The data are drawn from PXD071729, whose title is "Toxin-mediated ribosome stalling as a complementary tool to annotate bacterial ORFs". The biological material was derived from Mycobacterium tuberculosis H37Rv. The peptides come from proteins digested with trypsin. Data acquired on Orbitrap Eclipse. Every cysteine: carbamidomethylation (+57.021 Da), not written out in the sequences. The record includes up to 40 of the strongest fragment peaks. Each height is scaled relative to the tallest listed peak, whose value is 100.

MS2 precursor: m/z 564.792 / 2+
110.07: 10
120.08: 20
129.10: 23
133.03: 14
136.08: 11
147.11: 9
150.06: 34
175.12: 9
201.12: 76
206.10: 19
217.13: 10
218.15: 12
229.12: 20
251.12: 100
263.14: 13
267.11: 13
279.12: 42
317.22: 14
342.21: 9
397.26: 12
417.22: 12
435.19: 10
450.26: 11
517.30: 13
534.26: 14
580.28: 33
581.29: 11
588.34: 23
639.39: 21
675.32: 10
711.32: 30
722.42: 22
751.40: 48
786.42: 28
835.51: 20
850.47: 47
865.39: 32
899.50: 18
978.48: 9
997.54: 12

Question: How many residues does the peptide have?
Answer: 10 residues long.

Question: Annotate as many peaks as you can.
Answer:
147.11	y1
218.15	y2
317.22	y3
517.30	y5
588.34	y6
751.40	y7
850.47	y8
997.54	y9
279.12	b2
129.10	y1-H2O
201.12	y2-NH3
251.12	a2
263.14	VY internal
435.19	YAAE internal
120.08	F immonium
136.08	Y immonium

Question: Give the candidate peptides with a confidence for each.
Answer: MFVYAAEVAK
Confidence in the match: 99%
Could also be: n/a
Probable co-eluting peptide: DIIM[+15.9949]LEHIK, 2+, precursor 564.31. Ions: b2 229.12, b3 342.21, y3 397.26, y5 639.39, y6 786.42, y7 899.50